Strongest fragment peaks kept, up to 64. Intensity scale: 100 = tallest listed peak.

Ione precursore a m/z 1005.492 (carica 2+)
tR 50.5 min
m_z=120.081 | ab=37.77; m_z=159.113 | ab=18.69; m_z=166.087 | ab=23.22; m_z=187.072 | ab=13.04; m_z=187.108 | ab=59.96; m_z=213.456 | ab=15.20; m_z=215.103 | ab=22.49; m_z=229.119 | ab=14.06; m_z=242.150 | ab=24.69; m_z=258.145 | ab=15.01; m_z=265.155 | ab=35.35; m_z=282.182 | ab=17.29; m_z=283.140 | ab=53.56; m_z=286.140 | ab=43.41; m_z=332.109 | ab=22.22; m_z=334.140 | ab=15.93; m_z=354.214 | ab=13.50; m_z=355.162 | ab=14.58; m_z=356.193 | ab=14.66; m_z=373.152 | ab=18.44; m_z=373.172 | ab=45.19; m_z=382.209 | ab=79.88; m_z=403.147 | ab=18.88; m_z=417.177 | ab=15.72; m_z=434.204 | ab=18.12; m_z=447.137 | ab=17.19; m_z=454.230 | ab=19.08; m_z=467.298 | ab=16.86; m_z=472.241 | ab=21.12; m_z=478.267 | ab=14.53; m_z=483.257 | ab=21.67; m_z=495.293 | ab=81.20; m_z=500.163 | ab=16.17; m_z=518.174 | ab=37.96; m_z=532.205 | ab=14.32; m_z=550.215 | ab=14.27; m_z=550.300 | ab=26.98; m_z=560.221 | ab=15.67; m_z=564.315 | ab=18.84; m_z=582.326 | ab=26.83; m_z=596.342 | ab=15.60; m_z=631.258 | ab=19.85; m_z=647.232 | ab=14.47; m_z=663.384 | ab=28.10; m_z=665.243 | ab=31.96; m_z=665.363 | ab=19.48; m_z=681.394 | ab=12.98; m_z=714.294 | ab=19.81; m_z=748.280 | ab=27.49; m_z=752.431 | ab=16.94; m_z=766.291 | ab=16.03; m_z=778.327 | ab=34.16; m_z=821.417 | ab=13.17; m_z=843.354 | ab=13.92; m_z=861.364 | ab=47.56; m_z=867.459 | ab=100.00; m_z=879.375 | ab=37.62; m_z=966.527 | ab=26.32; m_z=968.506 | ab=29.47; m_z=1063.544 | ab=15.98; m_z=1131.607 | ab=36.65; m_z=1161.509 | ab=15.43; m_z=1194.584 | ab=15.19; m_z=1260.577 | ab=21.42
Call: IDSEDAFTPGQVISVADVF
Confidence: 99%
Lower-ranked matches: none
Chemical formula: C90H136N20O32
Theoretical neutral mass: 2008.9630 Da
Bonds covered: 9 of 18
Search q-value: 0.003
From protein: Large ribosomal subunit protein uL3 (rplC, Q5ZYP3)
Residues: 85-103
Species: Legionella pneumophila
Observed mass: 2008.969 Da
Peptide ends: one end was not made by the enzyme
Order not shown by the fragments: I1-D2, S3-D5, P9-Q11, I13-D17
Peaks accounted for:
m_z=120.081 | ab=37.77 | ion=F immonium; m_z=159.113 | ab=18.69 | ion=?; m_z=166.087 | ab=23.22 | ion=y1; m_z=187.072 | ab=13.04 | ion=?; m_z=187.108 | ab=59.96 | ion=?; m_z=213.456 | ab=15.20 | ion=?; m_z=215.103 | ab=22.49 | ion=?; m_z=229.119 | ab=14.06 | ion=b2; m_z=242.150 | ab=24.69 | ion=?; m_z=258.145 | ab=15.01 | ion=SVA internal; m_z=265.155 | ab=35.35 | ion=y2; m_z=282.182 | ab=17.29 | ion=?; m_z=283.140 | ab=53.56 | ion=PGQ internal; m_z=286.140 | ab=43.41 | ion=VAD internal; m_z=332.109 | ab=22.22 | ion=DSE internal; m_z=334.140 | ab=15.93 | ion=DAF internal; m_z=354.214 | ab=13.50 | ion=?; m_z=355.162 | ab=14.58 | ion=?; m_z=356.193 | ab=14.66 | ion=?; m_z=373.152 | ab=18.44 | ion=?; m_z=373.172 | ab=45.19 | ion=SVAD internal; m_z=382.209 | ab=79.88 | ion=PGQV internal; m_z=403.147 | ab=18.88 | ion=SEDA internal; m_z=417.177 | ab=15.72 | ion=?; m_z=434.204 | ab=18.12 | ion=?; m_z=447.137 | ab=17.19 | ion=DSED internal; m_z=454.230 | ab=19.08 | ion=?; m_z=467.298 | ab=16.86 | ion=?; m_z=472.241 | ab=21.12 | ion=?; m_z=478.267 | ab=14.53 | ion=?; m_z=483.257 | ab=21.67 | ion=?; m_z=495.293 | ab=81.20 | ion=PGQVI internal; m_z=500.163 | ab=16.17 | ion=?; m_z=518.174 | ab=37.96 | ion=?; m_z=532.205 | ab=14.32 | ion=?; m_z=550.215 | ab=14.27 | ion=?; m_z=550.300 | ab=26.98 | ion=?; m_z=560.221 | ab=15.67 | ion=b5; m_z=564.315 | ab=18.84 | ion=?; m_z=582.326 | ab=26.83 | ion=PGQVIS internal; m_z=596.342 | ab=15.60 | ion=?; m_z=631.258 | ab=19.85 | ion=b6; m_z=647.232 | ab=14.47 | ion=?; m_z=663.384 | ab=28.10 | ion=?; m_z=665.243 | ab=31.96 | ion=?; m_z=665.363 | ab=19.48 | ion=?; m_z=681.394 | ab=12.98 | ion=?; m_z=714.294 | ab=19.81 | ion=?; m_z=748.280 | ab=27.49 | ion=?; m_z=752.431 | ab=16.94 | ion=?; m_z=766.291 | ab=16.03 | ion=?; m_z=778.327 | ab=34.16 | ion=b7; m_z=821.417 | ab=13.17 | ion=?; m_z=843.354 | ab=13.92 | ion=?; m_z=861.364 | ab=47.56 | ion=b8-H2O; m_z=867.459 | ab=100.00 | ion=?; m_z=879.375 | ab=37.62 | ion=b8; m_z=966.527 | ab=26.32 | ion=?; m_z=968.506 | ab=29.47 | ion=?; m_z=1063.544 | ab=15.98 | ion=?; m_z=1131.607 | ab=36.65 | ion=y11; m_z=1161.509 | ab=15.43 | ion=b11; m_z=1194.584 | ab=15.19 | ion=?; m_z=1260.577 | ab=21.42 | ion=b12

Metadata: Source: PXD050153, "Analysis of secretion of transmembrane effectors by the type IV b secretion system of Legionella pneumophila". The material is from Legionella pneumophila. Proteins were cut into peptides with trypsin. The spectra come from Q Exactive, and fragmentation was by HCD.